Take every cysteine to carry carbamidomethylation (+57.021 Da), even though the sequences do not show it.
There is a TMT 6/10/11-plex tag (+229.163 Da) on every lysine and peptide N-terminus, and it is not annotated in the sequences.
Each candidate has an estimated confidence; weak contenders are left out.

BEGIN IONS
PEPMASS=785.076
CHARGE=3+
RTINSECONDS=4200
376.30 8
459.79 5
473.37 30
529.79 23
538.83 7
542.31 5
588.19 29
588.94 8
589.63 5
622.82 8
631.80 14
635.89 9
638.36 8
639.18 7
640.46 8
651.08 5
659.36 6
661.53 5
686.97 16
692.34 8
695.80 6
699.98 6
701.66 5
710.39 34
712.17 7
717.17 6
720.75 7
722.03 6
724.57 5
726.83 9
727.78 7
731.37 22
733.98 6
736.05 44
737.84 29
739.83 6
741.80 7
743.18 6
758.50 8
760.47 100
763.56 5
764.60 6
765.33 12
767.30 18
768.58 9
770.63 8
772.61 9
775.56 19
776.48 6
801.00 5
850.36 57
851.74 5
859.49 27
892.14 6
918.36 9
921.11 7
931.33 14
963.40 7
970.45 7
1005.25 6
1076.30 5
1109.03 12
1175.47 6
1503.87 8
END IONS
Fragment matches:
376.30: y(1) +K
473.37: y(2) +P
640.46: y(3) +S[+79.9663]
850.36: y(5) +PL
963.40: y(6) +L
651.08: b(4)
918.36: b(7) +PAV
1076.30: b(9) +SA
538.83: b(9)^2+
1175.47: b(10) +V
588.19: b(10)^2+
631.80: b(11)^2+ +S
695.80: b(12)^2+ +Q
1503.87: b(13) +L
801.00: b(14)^2+ +P
542.31: y(3)-H3PO4
529.79: b(9)-H2O^2+
622.82: b(11)-H2O^2+
686.97: b(12)-H2O^2+
892.14: b(16)-H3PO4^2+
Leading candidate: SCSSPAVSAVSQLPLS[+79.9663]PK (0.99)
Modifications: phosphorylation on S16; Calculated mass: 2352.2166 Da; Intensity explained: 32%; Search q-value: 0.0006; Observed mass: 2352.206 Da

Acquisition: Sample source (organism): Homo sapiens. The sample: strain: HEK293T; material: cells; extract: phosphopeptide enrichment (Fe-NTA); fraction: 6. The sample was digested using trypsin. The instrument in this experiment was Orbitrap Fusion Lumos; ions were fragmented by CID. Fragment m/z values are accurate only to about 0.5.